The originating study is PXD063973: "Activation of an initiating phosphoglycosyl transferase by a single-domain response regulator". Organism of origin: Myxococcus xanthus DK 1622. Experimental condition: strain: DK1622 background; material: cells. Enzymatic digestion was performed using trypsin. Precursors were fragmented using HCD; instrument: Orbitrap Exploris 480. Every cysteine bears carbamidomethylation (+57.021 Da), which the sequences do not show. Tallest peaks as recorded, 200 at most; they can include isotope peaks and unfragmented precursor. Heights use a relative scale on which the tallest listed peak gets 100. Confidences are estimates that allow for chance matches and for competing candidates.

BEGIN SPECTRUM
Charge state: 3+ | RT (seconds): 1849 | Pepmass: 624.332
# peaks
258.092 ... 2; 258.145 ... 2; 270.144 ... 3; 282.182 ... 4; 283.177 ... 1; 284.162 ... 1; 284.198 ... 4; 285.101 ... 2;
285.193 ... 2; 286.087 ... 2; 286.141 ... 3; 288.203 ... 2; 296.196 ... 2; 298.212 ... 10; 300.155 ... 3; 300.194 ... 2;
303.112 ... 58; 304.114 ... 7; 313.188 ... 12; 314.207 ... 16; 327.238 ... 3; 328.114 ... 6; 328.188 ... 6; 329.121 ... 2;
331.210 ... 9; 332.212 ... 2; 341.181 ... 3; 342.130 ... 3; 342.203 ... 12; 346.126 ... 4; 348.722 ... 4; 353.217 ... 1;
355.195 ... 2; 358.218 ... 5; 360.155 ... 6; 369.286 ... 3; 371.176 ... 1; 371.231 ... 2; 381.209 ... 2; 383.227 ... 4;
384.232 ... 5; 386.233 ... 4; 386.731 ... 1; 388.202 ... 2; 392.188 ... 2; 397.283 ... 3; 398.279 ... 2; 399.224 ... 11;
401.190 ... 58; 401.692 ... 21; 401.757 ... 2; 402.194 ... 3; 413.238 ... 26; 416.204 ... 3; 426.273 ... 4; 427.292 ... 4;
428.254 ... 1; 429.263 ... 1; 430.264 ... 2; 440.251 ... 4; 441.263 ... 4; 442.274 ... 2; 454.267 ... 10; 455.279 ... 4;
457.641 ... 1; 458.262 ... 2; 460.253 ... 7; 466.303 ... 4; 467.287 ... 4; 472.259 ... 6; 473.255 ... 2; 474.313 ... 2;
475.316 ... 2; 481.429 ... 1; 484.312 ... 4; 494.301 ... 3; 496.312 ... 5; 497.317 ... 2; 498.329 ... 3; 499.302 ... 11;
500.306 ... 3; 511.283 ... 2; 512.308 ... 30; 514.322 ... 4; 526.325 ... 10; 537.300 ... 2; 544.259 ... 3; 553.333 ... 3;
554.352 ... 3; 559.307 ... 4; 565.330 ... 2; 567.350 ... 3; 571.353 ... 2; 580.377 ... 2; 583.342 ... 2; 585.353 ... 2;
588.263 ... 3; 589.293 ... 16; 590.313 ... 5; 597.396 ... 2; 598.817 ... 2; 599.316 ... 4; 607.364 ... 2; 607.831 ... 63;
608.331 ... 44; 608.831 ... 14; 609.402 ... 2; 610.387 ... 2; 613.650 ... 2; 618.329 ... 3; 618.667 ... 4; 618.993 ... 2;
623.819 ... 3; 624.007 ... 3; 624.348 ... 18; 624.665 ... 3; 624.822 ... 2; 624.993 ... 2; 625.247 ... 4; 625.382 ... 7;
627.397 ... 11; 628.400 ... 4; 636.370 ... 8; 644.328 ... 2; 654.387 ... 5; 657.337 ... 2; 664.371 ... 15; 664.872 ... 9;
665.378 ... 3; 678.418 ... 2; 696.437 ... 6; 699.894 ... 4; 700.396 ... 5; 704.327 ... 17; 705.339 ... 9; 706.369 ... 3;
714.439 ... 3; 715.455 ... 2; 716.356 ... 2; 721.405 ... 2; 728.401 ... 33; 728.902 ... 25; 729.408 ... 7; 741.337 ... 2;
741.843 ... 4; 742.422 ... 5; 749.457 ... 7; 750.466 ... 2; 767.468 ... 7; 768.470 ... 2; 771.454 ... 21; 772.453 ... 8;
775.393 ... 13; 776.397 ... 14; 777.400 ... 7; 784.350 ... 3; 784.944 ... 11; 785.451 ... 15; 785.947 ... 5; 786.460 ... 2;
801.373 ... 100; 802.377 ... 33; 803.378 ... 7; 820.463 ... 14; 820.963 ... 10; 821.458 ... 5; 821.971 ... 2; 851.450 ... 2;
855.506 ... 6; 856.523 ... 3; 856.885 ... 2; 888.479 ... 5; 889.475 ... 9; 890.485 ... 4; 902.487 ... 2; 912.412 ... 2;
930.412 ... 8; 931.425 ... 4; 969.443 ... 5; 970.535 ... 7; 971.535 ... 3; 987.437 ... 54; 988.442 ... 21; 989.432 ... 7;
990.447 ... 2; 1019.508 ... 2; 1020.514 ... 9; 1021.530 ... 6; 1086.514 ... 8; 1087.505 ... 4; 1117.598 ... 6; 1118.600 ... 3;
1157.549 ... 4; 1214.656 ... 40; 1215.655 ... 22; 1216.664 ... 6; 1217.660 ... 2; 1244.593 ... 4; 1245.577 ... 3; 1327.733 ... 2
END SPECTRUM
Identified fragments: 442.274 = y4, 499.302 = y5 +G, 627.397 = y6 +K, 314.207 = y6²⁺, 742.422 = y7 +D, 855.506 = y8 +L, 428.254 = y8²⁺, 970.535 = y9 +D, 1117.598 = y10 +F, 559.307 = y10²⁺, 1214.656 = y11 +P, 607.831 = y11²⁺, 1327.733 = y12 +L, 664.371 = y12²⁺, 699.894 = y13²⁺ +A, 728.401 = y14²⁺ +G, 784.944 = y15²⁺ +L, 820.463 = y16²⁺ +A, 303.112 = b3 +CAA, 416.204 = b4 +L, 544.259 = b6 +GA, 657.337 = b7 +L, 1244.593 = b12, 598.817 = y11-H2O²⁺, 599.316 = y11-NH3²⁺, 285.101 = b3-H2O, 706.369 = b14-H2O²⁺, 388.202 = a4, 618.329 = precursor-H2O³⁺, 618.667 = precursor-NH3³⁺, 282.182 = int(ALP), 283.177 = int(KGP), 313.188 = int(AALG), 360.155 = int(PFD), 588.263 = int(PFDLD), 304.114 = b3 isotope, 500.306 = y5 isotope, 608.331 = y11²⁺ isotope, 608.831 = y11²⁺ 2nd isotope, 628.400 = y6 isotope, 664.872 = y12²⁺ isotope, 665.378 = y12²⁺ 2nd isotope, 700.396 = y13²⁺ isotope, 728.902 = y14²⁺ isotope, 729.408 = y14²⁺ 2nd isotope, 785.451 = y15²⁺ isotope, 785.947 = y15²⁺ 2nd isotope, 820.963 = y16²⁺ isotope, 821.458 = y16²⁺ 2nd isotope, 971.535 = y9 isotope, 1118.600 = y10 isotope, 1215.655 = y11 isotope, 1216.664 = y11 2nd isotope, 1217.660 = y11 3rd isotope
Assignment: CAALGALPFDLDKGPVAR
Confidence in the match: 99%
Modifications: only the fixed ones | Formula: C83H135N23O24S | Monoisotopic mass: 1869.9771 Da | Share of listed intensity explained: 37% | Cleavages seen: 13 of 17 | Protein match: Non-ribosomal peptide synthetase/polyketide synthase (MXAN_3779, Q1D5W2) | Location: 8802-8819 | Order not shown by the fragments: C1-A2, P15-R18
Likely co-fragmented peptide: TLVISLSAVGEPDEEGVR/3 at m/z 624.33, with 331.210 = y3, 427.292 = b4, 460.253 = y4, 514.322 = b5, 589.293 = y5, 704.327 = y6, 714.439 = b7, 801.373 = y7, 930.412 = y8, 987.437 = y9, 1086.514 = y10, 1157.549 = y11